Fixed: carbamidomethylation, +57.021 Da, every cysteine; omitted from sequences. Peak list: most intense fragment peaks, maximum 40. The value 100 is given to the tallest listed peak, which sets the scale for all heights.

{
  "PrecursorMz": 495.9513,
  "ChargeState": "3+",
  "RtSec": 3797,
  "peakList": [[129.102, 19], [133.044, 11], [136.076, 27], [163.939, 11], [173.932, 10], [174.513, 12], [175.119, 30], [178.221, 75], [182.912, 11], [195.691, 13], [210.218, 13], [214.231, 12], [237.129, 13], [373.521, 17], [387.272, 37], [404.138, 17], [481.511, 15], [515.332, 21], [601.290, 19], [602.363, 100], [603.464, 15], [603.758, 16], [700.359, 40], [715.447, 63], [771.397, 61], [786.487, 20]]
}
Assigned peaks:
  175.119 y1
  387.272 y3
  515.332 y4
  602.363 y5
  715.447 y6
  786.487 y7
  601.290 b5
  700.359 b6
  771.397 b7
Best hit: K[+114.0429]SVGDVALSQIVR
Confidence: 99%
Formula: C63H112N20O21; Precursor error: +0.7 ppm; From protein: Activating signal cointegrator 1 complex subunit 3 (ASCC3, Q8N3C0); Stretches of unproven order: K1-D5, I11-V12

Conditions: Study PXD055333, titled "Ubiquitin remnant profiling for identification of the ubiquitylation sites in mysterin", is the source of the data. Material from Homo sapiens was analysed. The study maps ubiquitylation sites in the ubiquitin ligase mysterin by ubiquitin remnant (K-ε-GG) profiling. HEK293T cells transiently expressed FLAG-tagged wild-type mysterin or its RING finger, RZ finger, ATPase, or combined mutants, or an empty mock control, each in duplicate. The sample: strain: HEK293T; material: cells; genotype: mysterin ATPase mutant (K2426A/K2775A) overexpression; extract: K-ε-GG ubiquitin remnant peptide enrichment. Proteins were cut into peptides with trypsin. Measured on Orbitrap Fusion Lumos (HCD).